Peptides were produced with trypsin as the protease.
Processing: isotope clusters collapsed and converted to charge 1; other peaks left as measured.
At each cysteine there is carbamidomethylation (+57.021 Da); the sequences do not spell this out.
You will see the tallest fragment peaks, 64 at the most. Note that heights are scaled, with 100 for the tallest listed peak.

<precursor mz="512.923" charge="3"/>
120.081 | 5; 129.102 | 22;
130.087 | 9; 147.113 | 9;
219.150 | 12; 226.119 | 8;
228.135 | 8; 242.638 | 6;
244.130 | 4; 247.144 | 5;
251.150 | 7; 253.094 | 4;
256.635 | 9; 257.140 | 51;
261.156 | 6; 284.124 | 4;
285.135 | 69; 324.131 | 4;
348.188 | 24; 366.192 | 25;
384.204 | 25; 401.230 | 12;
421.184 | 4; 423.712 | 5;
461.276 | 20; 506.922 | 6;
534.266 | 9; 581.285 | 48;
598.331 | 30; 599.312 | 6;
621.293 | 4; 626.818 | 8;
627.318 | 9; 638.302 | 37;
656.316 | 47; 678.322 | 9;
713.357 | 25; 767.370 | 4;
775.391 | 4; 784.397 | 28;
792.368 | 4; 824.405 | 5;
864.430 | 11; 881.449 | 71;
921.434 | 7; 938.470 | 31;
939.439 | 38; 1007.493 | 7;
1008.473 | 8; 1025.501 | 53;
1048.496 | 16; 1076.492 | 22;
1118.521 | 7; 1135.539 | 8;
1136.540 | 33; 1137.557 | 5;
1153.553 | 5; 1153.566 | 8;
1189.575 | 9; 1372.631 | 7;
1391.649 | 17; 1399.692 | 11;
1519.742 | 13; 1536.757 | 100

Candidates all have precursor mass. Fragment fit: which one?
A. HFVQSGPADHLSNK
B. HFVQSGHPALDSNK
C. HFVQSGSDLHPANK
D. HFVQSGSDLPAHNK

The answer is A.

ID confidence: 0.99
Interpreted peaks: 120.081 immonium F | 129.102 y1-H2O | 130.087 y1-NH3 | 147.113 y1 | 219.150 FV-CO internal | 226.119 GPA internal | 228.135 VQ internal | 244.130 y2-NH3 | 247.144 FV internal | 251.150 HL internal | 253.094 DH internal | 256.635 b4++ | 257.140 a2 | 261.156 y2 | 284.124 PAD internal | 285.135 b2 | 324.131 ADH internal | 348.188 y3 | 366.192 b3-H2O | 384.204 b3 | 421.184 PADH internal | 461.276 y4 | 506.922 parent-H2O+++ | 534.266 PADHL internal | 581.285 b5-H2O | 598.331 y5 | 626.818 y12++ | 627.318 y12++ iso1 | 638.302 b6-H2O | 656.316 b6 | 713.357 y6 | 767.370 y7-NH3 | 784.397 y7 | 824.405 b8 | 864.430 y8-NH3 | 881.449 y8 | 938.470 y9 | 939.439 b9 | 1007.493 y10-H2O | 1008.473 y10-NH3 | 1025.501 y10 | 1048.496 a10 | 1076.492 b10 | 1136.540 y11-NH3 | 1153.566 y11 | 1189.575 b11 | 1372.631 b13-H2O | 1399.692 y13 | 1536.757 parent